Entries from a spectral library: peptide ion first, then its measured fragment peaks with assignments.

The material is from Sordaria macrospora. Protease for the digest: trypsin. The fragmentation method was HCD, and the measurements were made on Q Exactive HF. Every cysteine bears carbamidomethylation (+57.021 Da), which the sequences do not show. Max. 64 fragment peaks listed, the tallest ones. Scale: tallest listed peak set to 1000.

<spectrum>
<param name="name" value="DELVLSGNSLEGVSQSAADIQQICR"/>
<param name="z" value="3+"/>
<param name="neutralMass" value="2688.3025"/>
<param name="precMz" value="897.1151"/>
<mz_values>185.165 199.144 201.123 216.098 217.082 222.095 227.121 245.052 245.077 259.103 285.119 305.101 312.229 326.245 330.165 335.150 340.151 345.144 346.132 356.158 358.161 369.249 413.214 420.341 448.235 457.230 459.222 542.318 558.283 570.317 576.292 657.331 664.362 687.326 704.352 764.603 817.438 857.424 932.465 1003.500 1074.539 1161.573 1162.557 1289.617 1330.103 1376.660 1532.726 1661.787 1662.769</mz_values>
<intensity_values>72 120 58 128 256 33 34 54 1000 39 64 140 52 30 58 292 34 34 34 34 861 37 32 32 163 395 49 39 35 40 254 38 124 48 349 36 313 41 374 484 292 452 161 149 86 359 174 40 42</intensity_values>
<ann>"" "" "int LS" "int SQ" "a(2)" "" "" "" "b(2)" "int SGN" "" "" "" "int LVL" "a(3)" "y(2)" "b(3)-H2O" "int SAAD" "" "" "b(3)" "" "" "" "y(3)" "b(4)" "" "a(5)" "y(4)-H2O" "b(5)" "y(4)" "" "" "y(5)-NH3" "y(5)" "" "y(6)" "" "y(7)" "y(8)" "y(9)" "y(10)" "" "" "" "y(12)" "" "y(15)" ""</ann>
</spectrum>
Assignment confidence: confident

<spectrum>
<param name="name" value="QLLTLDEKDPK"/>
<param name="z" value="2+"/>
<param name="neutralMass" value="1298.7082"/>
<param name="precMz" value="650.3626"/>
<mz_values>101.072 101.109 129.066 129.103 130.087 141.067 147.113 152.107 169.134 176.798 187.146 196.145 197.129 209.129 214.155 215.140 224.140 224.574 225.125 226.155 240.135 242.150 244.137 244.166 244.195 330.167 337.223 338.208 355.160 355.235 359.193 373.172 420.259 421.245 423.245 438.271 439.256 443.249 459.211 470.190 487.285 488.200 506.335 534.335 569.282 583.277 586.317 587.303 601.283 616.329 666.382 684.312 702.330 731.362 795.421 797.401 815.416 844.446 945.489 1020.537 1038.546 1039.531 1056.548 1058.575</mz_values>
<intensity_values>15 21 44 187 47 20 176 11 46 11 21 137 186 13 313 39 94 16 16 171 17 155 18 1000 21 36 33 42 12 99 13 71 20 88 15 44 81 12 17 13 31 85 12 17 12 12 12 13 81 46 21 15 155 73 16 34 145 61 135 47 110 172 59 127</intensity_values>
<ann>"a(1)" "imm K" "" "y(1)-H2O" "y(1)-NH3" "" "y(1)" "" "" "" "int LT-CO" "" "int LT-H2O" "" "a(2)" "int LT" "b(2)-H2O" "" "b(2)-NH3" "y(2)-H2O" "" "b(2)" "" "y(2)" "" "int TLD" "b(3)-H2O" "b(3)-NH3" "int DEK-H2O" "b(3)" "y(3)" "int DEK" "" "" "" "b(4)-H2O" "b(4)-NH3" "int LTLD" "int TLDE" "" "y(4)" "int DEKD" "" "" "" "" "" "" "" "y(5)" "b(6)-H2O" "" "" "y(6)" "b(7)-H2O" "" "" "y(7)" "y(8)" "" "b(9)-H2O" "b(9)-NH3" "b(9)" "y(9)"</ann>
</spectrum>
Assignment confidence: confident